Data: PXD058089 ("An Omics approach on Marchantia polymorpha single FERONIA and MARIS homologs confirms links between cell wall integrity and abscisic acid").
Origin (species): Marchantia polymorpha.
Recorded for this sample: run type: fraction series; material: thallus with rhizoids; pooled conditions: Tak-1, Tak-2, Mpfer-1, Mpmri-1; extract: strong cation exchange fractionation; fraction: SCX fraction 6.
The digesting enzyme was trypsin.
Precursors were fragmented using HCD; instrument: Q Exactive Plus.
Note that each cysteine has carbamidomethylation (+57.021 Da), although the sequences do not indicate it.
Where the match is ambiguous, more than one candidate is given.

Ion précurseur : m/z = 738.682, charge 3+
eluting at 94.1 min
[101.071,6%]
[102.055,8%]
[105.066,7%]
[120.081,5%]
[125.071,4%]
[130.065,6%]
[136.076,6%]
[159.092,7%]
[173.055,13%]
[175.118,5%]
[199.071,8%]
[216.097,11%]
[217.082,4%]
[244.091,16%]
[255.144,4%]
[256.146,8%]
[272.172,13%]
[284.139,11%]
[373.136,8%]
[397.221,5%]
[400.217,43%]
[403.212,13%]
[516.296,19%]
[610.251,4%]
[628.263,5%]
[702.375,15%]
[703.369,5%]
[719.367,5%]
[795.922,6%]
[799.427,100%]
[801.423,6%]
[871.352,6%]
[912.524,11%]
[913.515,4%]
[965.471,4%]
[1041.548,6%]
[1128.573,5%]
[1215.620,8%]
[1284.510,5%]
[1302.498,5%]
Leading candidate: DGAEGPTGWQSSELPWLMPR
Posterior probability: 99%
Other candidates: none close
Mods: none | Calculated monoisotopic mass: 2213.0212 Da | Share of listed intensity explained: 86% | Precursor neutral mass: 2213.024 Da | Order not fixed by the main ion series: D1-G2, G5-T7, G8-W9
What each peak is:
m/z 799.427: y6
m/z 400.217: y6++
m/z 516.296: y4
m/z 244.091: b3
m/z 702.375: y5
m/z 403.212: y3
m/z 272.172: y2
m/z 173.055: b2
m/z 216.097: a3
m/z 912.524: y7
m/z 284.139: PW internal
m/z 256.146: PW-CO internal
m/z 199.071: SE-H2O internal
m/z 373.136: b4
m/z 1215.620: y10
m/z 102.055: imm(E)
m/z 159.092: imm(W)
m/z 871.352: b9
m/z 1041.548: y8
m/z 101.071: imm(Q)
m/z 628.263: b7
m/z 175.118: y1
m/z 397.221: LPW internal
m/z 1284.510: b13-H2O
m/z 1128.573: y9
m/z 610.251: b7-H2O
m/z 255.144: y2-NH3
m/z 217.082: SE internal